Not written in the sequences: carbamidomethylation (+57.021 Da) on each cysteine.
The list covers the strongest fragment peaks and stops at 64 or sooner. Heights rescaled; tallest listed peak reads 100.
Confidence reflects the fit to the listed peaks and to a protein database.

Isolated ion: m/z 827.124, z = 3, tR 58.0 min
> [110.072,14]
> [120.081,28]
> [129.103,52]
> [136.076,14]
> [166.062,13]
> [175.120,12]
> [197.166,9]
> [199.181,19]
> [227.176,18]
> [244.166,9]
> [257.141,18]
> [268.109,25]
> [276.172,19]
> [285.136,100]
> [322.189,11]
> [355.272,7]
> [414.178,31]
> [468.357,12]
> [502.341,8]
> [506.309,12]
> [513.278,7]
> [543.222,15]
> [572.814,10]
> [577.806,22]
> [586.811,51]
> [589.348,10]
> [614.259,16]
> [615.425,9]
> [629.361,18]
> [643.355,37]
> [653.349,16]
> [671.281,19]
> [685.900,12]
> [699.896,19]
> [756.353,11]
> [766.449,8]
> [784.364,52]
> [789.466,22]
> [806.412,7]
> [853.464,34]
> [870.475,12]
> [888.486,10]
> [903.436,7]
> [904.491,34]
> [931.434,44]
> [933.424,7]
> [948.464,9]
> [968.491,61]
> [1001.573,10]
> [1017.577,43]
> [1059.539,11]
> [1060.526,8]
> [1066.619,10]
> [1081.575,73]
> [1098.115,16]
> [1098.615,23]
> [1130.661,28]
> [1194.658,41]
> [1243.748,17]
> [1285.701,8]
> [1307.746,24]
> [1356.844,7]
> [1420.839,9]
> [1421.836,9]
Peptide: FHEEAGIFKLLIIDSIM(ox)ALFR
Chance of being right: 0.99
PTMs: oxidation on M17; Monoisotopic mass: 2478.3345 Da; Share of listed intensity explained: 80%; Species: Homo sapiens; Observed mass: 2478.350 Da
Fragment matches:
> [110.072,14] <immonium H>
> [120.081,28] <immonium F>
> [129.103,52] <unassigned>
> [136.076,14] <unassigned>
> [166.062,13] <unassigned>
> [175.120,12] <y1>
> [197.166,9] <unassigned>
> [199.181,19] <LL-CO internal>
> [227.176,18] <LL internal>
> [244.166,9] <unassigned>
> [257.141,18] <a2>
> [268.109,25] <unassigned>
> [276.172,19] <FK internal>
> [285.136,100] <b2>
> [322.189,11] <y2>
> [355.272,7] <KLL internal>
> [414.178,31] <b3>
> [468.357,12] <KLLI internal>
> [502.341,8] <IFKL internal>
> [506.309,12] <y4>
> [513.278,7] <unassigned>
> [543.222,15] <b4>
> [572.814,10] <unassigned>
> [577.806,22] <b10-H2O++>
> [586.811,51] <b10++>
> [589.348,10] <y5-CH4SO>
> [614.259,16] <b5>
> [615.425,9] <unassigned>
> [629.361,18] <unassigned>
> [643.355,37] <b11++>
> [653.349,16] <y5>
> [671.281,19] <b6>
> [685.900,12] <unassigned>
> [699.896,19] <b12++>
> [756.353,11] <unassigned>
> [766.449,8] <y13-NH3++>
> [784.364,52] <b7>
> [789.466,22] <y7-CH4SO>
> [806.412,7] <unassigned>
> [853.464,34] <y7>
> [870.475,12] <unassigned>
> [888.486,10] <unassigned>
> [903.436,7] <a8>
> [904.491,34] <y8-CH4SO>
> [931.434,44] <b8>
> [933.424,7] <unassigned>
> [948.464,9] <unassigned>
> [968.491,61] <y8>
> [1001.573,10] <unassigned>
> [1017.577,43] <y9-CH4SO>
> [1059.539,11] <b9>
> [1060.526,8] <unassigned>
> [1066.619,10] <unassigned>
> [1081.575,73] <y9>
> [1098.115,16] <y19++>
> [1098.615,23] <y19++ isotope>
> [1130.661,28] <y10-CH4SO>
> [1194.658,41] <y10>
> [1243.748,17] <y11-CH4SO>
> [1285.701,8] <b11>
> [1307.746,24] <y11>
> [1356.844,7] <unassigned>
> [1420.839,9] <y12>
> [1421.836,9] <y12 isotope>

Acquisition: Sample organism: Homo sapiens. The digestion used trypsin. Peptides were fragmented with HCD.